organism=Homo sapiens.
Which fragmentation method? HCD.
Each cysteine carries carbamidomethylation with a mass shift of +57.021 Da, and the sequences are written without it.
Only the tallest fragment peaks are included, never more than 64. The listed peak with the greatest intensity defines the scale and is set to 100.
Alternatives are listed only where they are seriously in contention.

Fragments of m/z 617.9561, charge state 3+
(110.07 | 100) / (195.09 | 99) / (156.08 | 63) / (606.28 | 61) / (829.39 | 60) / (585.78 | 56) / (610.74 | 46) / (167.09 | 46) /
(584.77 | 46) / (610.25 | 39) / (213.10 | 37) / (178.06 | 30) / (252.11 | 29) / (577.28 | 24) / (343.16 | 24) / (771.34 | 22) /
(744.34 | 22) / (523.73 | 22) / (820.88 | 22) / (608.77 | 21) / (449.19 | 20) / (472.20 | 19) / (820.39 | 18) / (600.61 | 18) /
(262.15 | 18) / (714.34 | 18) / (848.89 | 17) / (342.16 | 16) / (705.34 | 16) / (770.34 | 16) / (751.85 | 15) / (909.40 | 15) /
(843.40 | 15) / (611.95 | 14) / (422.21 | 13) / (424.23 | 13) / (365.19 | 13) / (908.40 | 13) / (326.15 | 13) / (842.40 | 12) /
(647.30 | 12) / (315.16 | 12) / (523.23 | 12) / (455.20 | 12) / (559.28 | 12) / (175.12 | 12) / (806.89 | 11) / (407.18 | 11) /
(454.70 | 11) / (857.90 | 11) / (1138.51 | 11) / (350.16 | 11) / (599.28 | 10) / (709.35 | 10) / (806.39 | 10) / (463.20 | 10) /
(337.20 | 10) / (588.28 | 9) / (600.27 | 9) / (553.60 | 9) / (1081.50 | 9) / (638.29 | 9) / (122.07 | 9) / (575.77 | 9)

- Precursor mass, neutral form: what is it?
  (m/z − 1.00728) × 3 = 1850.846 Da.

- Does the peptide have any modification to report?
  Modifications to report: none.

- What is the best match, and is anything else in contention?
  1. GHGLGHGHEQQHGLGHGH (0.99)

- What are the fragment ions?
  110.07 imm H, 195.09 b2+, 156.08 y1+, 829.39 y16++, 167.09 a2+, 213.10 y2+, 252.11 b3+, 577.28 y6+, 744.34 y14++, 820.88 y16-NH3++, 820.39 b16++, 714.34 y7+, 848.89 b17++, 751.85 b15++, 611.95 parent-H2O+++, 422.21 b5+, 365.19 b4+, 842.40 y8+, 647.30 y12++, 559.28 b6+, 407.18 y4+, 1138.51 b11+, 350.16 y3+, 337.20 a4+, 1081.50 y10-H2O+, 638.29 b12++